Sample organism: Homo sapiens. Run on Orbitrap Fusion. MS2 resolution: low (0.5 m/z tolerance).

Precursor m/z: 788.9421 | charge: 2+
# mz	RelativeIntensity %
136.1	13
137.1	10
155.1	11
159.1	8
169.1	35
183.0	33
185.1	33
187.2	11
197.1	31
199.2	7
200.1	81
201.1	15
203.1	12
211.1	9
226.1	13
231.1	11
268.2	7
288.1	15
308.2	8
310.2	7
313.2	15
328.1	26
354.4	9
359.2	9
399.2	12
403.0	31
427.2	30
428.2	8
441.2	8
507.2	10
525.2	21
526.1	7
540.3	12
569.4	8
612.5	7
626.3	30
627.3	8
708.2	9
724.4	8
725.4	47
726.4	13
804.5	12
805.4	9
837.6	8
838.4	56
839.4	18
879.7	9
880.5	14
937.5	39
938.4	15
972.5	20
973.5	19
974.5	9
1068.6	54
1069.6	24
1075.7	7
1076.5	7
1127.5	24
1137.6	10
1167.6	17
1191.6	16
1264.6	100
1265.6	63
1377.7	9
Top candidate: AQLPVMVIVTPQDR(+10.01) (prob. 0.99)
PTMs: a heavy SILAC label on R14; Theoretical neutral mass: 1575.8682 Da; Share of listed intensity explained: 57%; Protein: Nucleolar protein 6 (NOL6, Q9H6R4); Protein positions: 942-955; Precursor neutral mass: 1575.870 Da; Order taken from the database: A1-Q2, Q12-D13
Annotation: y1 at 185.1, y3 at 428.2, y4 at 525.2, y5 at 626.3, y6 at 725.4, y7 at 838.4, y8 at 937.5, y9 at 1068.6, y10 at 1167.6, y11 at 1264.6, y12 at 1377.7, b2 at 200.1, b3 at 313.2, y4-18 at 507.2, y6-17 at 708.2, b2-17 at 183.0, a6 at 612.5, y4+i at 526.1, y5+i at 627.3, y6+i at 726.4, y7+i at 839.4, y8+i at 938.4, y9+i at 1069.6, y11+i at 1265.6